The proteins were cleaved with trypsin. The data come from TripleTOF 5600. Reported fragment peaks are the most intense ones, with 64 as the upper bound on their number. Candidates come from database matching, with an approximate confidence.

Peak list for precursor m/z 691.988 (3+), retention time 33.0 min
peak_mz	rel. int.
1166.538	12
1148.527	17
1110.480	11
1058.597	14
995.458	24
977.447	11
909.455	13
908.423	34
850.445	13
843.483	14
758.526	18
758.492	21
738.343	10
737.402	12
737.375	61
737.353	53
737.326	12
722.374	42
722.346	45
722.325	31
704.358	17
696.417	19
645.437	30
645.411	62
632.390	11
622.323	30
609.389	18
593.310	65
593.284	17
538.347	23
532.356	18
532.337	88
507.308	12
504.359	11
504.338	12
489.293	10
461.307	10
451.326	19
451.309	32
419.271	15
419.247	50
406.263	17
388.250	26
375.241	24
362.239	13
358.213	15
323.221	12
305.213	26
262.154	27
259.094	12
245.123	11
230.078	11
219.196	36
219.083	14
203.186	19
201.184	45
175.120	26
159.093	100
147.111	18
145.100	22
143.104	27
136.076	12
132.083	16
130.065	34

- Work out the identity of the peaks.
  imm(W) 159.093 | y1 175.120 | y2-NH3 245.123 | y2 262.154 | cleaved tag 305.213 | y3-NH3 358.213 | y3 375.241 | b1 406.263 | b2-H2O 489.293 | b2 507.308 | y5 593.310 | b3 622.323 | y6 722.346 | b4 737.353 | b5 850.445 | y7 908.423 | y8-H2O 977.447 | y8 995.458 | y9 1110.480 | b8-H2O 1148.527 | b8 1166.538

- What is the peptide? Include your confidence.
  [+304.2054]-TTN[+0.9840]DINDSWESMISR
Confidence: confident

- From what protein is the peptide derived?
  Alpha-galactosidase (Ahy_A04g018690, A0A445DEB0), residues 225 to 239.

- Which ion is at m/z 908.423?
  The m/z 908.423 peak is y7, meaning the last 7 residues (WESMISR), charge 1+.

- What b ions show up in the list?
  b1, b2, b3, b4, b5 and b8.

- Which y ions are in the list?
  y1, y2, y3, y5, y6, y7, y8 and y9.